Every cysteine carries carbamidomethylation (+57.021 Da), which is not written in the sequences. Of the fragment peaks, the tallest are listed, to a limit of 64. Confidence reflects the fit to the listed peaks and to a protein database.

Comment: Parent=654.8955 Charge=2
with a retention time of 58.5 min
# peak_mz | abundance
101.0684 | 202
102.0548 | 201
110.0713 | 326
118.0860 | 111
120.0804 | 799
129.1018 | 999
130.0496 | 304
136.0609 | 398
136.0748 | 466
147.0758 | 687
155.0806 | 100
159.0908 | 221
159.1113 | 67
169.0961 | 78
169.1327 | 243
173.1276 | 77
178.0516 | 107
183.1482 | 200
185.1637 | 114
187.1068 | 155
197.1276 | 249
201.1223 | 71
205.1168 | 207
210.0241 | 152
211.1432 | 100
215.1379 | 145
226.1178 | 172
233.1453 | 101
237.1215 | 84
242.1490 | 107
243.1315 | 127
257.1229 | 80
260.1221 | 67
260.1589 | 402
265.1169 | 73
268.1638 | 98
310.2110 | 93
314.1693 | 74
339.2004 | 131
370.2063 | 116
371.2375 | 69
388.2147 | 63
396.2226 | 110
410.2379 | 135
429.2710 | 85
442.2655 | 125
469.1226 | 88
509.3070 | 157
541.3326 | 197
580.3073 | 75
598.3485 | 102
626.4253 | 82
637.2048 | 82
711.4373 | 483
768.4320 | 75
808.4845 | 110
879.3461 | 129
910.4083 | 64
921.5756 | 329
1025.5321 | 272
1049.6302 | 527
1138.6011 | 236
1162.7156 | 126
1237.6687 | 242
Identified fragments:
- 147.0758: y1
- 260.1589: y2
- 388.2147: y3
- 598.3485: y5
- 442.2655: b4
- 541.3326: b5
- 711.4373: b7
- 808.4845: b8
- 921.5756: b9
- 1049.6302: b10
- 1162.7156: b11
- 130.0496: y1-NH3
- 242.1490: y2-H2O
- 243.1315: y2-NH3
- 370.2063: y3-H2O
- 211.1432: b2-NH3
- 268.1638: internal LGP
- 314.1693: internal VDV
- 339.2004: internal PIQ
- 396.2226: internal GPIQ
Putative peptide: KVDVVLGPIQLQ
Chance of being right: 0.99
Competing matches: n/a
Elemental formula: C60H105N15O17 | Explained intensity: 35% | Cleavages seen: 7 of 11 | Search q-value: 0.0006 | Organism: Mus musculus | Residues the ladder does not order: K1-V4, L6-G7

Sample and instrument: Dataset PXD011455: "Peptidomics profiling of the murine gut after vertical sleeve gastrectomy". Source species: Mus musculus. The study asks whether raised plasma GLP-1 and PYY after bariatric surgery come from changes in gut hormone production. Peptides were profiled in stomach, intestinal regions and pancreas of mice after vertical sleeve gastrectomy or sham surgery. The peptides were analyzed without enzymatic digestion. Spectrometer: Q Exactive.